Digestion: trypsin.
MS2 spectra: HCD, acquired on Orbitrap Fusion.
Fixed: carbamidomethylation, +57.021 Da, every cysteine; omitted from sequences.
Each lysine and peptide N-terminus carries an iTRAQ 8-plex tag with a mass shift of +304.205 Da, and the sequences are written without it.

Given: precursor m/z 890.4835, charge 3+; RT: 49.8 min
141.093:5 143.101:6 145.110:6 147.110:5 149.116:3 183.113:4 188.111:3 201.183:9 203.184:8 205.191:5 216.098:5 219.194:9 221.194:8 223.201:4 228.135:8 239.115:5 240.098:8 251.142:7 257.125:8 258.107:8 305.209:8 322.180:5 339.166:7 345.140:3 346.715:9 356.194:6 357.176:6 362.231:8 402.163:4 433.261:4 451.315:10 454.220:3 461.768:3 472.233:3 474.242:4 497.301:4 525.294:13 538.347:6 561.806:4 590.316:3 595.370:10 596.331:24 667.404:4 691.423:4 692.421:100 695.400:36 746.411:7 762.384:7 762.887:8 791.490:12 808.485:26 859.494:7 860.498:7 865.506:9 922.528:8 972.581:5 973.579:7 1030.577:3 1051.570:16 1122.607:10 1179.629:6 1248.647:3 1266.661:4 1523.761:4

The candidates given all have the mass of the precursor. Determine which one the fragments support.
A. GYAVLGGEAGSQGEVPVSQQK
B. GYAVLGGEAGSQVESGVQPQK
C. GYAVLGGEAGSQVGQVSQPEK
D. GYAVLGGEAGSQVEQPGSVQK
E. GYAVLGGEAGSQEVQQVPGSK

Option E, GYAVLGGEAGSQEVQQVPGSK. Count the b and y ions that match: 12 for A, 12 for B, 12 for C, 12 for D and 18 for E.

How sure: very strong
Labelled peaks: [(692.421, "y4+"), (695.400, "b4+"), (808.485, "b5+"), (596.331, "b3+"), (1051.570, "b8+"), (525.294, "b2+"), (791.490, "y5+"), (1122.607, "b9+"), (451.315, "y1+"), (595.370, "y3+"), (865.506, "b6+"), (346.715, "y4++"), (257.125, "internal-QQ"), (240.098, "internal-QE-H2O"), (362.231, "b1+"), (258.107, "internal-QE"), (228.135, "internal-VQ"), (922.528, "b7+"), (339.166, "internal-QEV-H2O"), (356.194, "internal-VQQ"), (1179.629, "b10+"), (357.176, "internal-QEV"), (538.347, "y2+"), (216.098, "internal-SQ"), (667.404, "a4+"), (1266.661, "b11+"), (497.301, "a2+"), (402.163, "internal-GSQE"), (1523.761, "b13+"), (345.140, "internal-SQE"), (1030.577, "y7-NH3+"), (1248.647, "b11-H2O+")]